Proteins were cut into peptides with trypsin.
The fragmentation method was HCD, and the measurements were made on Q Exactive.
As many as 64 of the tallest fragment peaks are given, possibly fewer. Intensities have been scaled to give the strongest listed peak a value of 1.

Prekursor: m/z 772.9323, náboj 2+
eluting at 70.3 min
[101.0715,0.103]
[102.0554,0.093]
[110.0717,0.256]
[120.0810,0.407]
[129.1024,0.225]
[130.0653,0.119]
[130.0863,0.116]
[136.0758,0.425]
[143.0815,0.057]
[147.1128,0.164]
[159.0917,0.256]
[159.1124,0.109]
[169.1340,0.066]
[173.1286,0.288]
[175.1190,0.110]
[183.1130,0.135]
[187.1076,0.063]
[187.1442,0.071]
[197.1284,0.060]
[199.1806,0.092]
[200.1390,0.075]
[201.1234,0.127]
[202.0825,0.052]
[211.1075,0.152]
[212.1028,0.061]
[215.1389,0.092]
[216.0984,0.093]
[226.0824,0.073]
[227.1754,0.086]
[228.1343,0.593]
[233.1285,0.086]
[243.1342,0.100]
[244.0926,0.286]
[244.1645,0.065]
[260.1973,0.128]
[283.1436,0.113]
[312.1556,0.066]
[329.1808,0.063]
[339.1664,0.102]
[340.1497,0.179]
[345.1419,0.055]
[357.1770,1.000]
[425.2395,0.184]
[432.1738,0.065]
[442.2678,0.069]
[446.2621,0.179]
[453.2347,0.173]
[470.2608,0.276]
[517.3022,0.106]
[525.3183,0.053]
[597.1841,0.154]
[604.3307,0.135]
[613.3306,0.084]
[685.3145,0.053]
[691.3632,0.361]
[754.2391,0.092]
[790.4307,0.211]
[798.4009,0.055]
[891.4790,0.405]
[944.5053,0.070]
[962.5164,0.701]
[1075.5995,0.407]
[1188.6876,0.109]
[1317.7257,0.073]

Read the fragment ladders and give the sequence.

The precursor has m/z 772.9323 and charge 2+, which gives a neutral mass of 1543.850 Da.

y-ion ladder, read starting at the C-terminus, from H2O plus a proton (19.018):
y1 147.1128: +128.0950 = K
y2 260.1973: +113.0845 = L/I
y? 446.2621: +186.0648 = a gap consistent with W, or A + D, or E + G
y? 517.3022: +71.0401 = A
y? 604.3307: +87.0285 = S
y? 691.3632: +87.0325 = S
y? 790.4307: +99.0675 = V
y? 891.4790: +101.0483 = T
y? 962.5164: +71.0374 = A
y? 1075.5995: +113.0831 = L/I
y? 1188.6876: +113.0881 = L/I
y? 1317.7257: +129.0381 = E
Interval from the last y ion to the full peptide (MH+): 227.13 = a gap consistent with A + R, or L/I + N, or Q + V

b ladder (N-terminus first), start = proton (1.007):
b2 228.1343: +227.1270 = a gap consistent with A + R, or L/I + N, or Q + V
b3 357.1770: +129.0427 = E
b4 470.2608: +113.0838 = L/I

Result: (227.1270 Da)ELLATVSSA(186.0648 Da)LK, incomplete where a mass is shown. Leu and Ile weigh the same, so both are written L.

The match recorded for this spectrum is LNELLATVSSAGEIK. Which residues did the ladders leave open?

- LN: calculated 227.127, observed 227.1270
- GE: calculated 186.064, observed 186.0648
Calculated mass 1543.846 Da; observed 1543.850 Da.

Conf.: almost certain
Marked peaks:
mz,ion
357.1770,b3
962.5164,y10
228.1343,b2
1075.5995,y11
891.4790,y9
691.3632,y7
173.1286,TV-CO internal
244.0926,NE internal
470.2608,b4
129.1024,y1-H2O
790.4307,y8
340.1497,b3-NH3
446.2621,y4
453.2347,b4-NH3
147.1128,y1
211.1075,b2-NH3
183.1130,TV-H2O internal
604.3307,y6
260.1973,y2
201.1234,TV internal
130.0863,y1-NH3
1188.6876,y12
159.1124,VS-CO internal
517.3022,y5
339.1664,b3-H2O
243.1342,EL internal
102.0554,imm. E
216.0984,SAG internal
215.1389,EL-CO internal
199.1806,LL-CO internal
227.1754,LL internal
200.1390,a2
226.0824,NE-H2O internal
1317.7257,y13
944.5053,y10-H2O
442.2678,a4
329.1808,a3
187.1076,VS internal
345.1419,SAGE internal